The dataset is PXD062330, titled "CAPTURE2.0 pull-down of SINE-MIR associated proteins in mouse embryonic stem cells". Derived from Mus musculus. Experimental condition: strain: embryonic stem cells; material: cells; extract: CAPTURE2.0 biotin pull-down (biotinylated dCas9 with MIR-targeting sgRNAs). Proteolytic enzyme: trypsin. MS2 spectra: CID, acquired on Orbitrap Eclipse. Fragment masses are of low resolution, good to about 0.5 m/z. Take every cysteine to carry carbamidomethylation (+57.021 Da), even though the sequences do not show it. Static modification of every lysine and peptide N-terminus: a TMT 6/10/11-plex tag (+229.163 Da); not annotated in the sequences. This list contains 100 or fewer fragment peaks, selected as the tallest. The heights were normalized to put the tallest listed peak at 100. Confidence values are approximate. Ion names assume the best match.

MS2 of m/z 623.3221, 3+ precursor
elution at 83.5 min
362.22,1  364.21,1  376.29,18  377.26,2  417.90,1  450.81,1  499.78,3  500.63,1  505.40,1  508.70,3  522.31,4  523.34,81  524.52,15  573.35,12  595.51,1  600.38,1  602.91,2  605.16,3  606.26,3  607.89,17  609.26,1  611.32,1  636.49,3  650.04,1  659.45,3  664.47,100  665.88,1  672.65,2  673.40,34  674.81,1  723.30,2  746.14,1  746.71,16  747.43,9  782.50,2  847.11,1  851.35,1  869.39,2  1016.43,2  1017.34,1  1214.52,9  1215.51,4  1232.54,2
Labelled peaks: 376.29 is y1 | 523.34 is y2 | 636.49 is y3 | 522.31 is b2 | 869.39 is b5 | 1016.43 is b6 | 508.70 is b6 2+ | 573.35 is b7 2+ | 1232.54 is b8 | 673.40 is b9 2+ | 499.78 is b6-H2O 2+ | 1214.52 is b8-H2O | 607.89 is b8-H2O 2+ | 664.47 is b9-H2O 2+ | 746.71 is b10 2+ or y10-H2O 2+ | 377.26 is y1 isotope | 524.52 is y2 isotope | 1017.34 is b6 isotope
Top candidate: EYMESFESIFK (almost certain)
Modified residues: only the fixed ones | Calculated monoisotopic mass: 1866.9479 Da | Matched intensity: 87% | Bond coverage: 7 of 10 | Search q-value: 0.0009 | Measured neutral mass: 1866.944 Da